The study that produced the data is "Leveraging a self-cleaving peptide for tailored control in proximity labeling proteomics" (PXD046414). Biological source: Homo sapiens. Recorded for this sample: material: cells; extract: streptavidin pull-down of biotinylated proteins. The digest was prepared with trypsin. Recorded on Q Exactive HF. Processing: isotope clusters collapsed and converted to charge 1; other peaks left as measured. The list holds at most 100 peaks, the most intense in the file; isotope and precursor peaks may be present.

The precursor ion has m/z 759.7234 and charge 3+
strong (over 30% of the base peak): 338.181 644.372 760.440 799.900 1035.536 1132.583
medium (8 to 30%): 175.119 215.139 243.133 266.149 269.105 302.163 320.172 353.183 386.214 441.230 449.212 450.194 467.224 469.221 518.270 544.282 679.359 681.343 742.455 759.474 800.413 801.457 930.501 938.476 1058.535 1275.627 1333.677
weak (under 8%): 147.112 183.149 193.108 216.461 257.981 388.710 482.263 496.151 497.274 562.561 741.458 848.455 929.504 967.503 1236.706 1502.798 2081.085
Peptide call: LSHMPLPPASNPPGTVHSAPNR [0.99]
Formula: C99H157N31O29S
Precursor mass error: -0.0 ppm
Bonds covered: 12 of 21
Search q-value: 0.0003
Protein match: B-cell CLL/lymphoma 9-like protein (BCL9L, Q86UU0)
Protein positions: 887-908
Species: Homo sapiens
Peak annotations:
ion	m/z
y1+	175.12
PPA internal	266.15
HM internal	269.11
b3-H2O+	320.17
b3+	338.18
PPAS internal	353.18
y3+	386.21
b7++	388.71
y8++	441.23
PPASN internal	467.22
b4+	469.22
y10++	518.27
y5+	544.28
b6+	679.36
y6+	681.34
y16++	799.90
y9+	938.48
y10+	1035.54
y11+	1132.58